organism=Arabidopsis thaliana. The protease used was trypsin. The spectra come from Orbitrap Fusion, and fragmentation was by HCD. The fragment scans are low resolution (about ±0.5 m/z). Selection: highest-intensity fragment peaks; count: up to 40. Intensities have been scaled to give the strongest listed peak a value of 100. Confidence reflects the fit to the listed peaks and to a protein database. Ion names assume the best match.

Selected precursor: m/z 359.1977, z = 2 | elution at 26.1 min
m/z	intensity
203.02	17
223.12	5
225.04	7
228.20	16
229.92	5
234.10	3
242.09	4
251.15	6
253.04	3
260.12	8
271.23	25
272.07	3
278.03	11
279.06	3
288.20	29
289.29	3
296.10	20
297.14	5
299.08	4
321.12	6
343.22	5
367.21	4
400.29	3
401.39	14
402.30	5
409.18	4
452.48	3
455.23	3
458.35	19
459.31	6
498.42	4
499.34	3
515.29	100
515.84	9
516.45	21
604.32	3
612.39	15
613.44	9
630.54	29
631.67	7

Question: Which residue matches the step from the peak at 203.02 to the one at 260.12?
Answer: The distance between the peaks is 57.10, which fits the residue mass of glycine (G), 57.02.

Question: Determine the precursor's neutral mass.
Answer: The neutral mass is 716.381 Da, from (m/z − 1.00728) × 2.

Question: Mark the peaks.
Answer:
- y2, 288.20
- y3, 401.39
- y4, 458.35
- y5, 515.29
- y6, 630.54
- b2, 203.02
- b3, 260.12
- y2-NH3, 271.23
- y5-NH3, 498.42
- y6-H2O, 612.39
- b3-H2O, 242.09
- b4-H2O, 299.08
- y4 isotope, 459.31
- y6 isotope, 631.67

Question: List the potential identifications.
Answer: SDGGIIR
Confidence: 0.99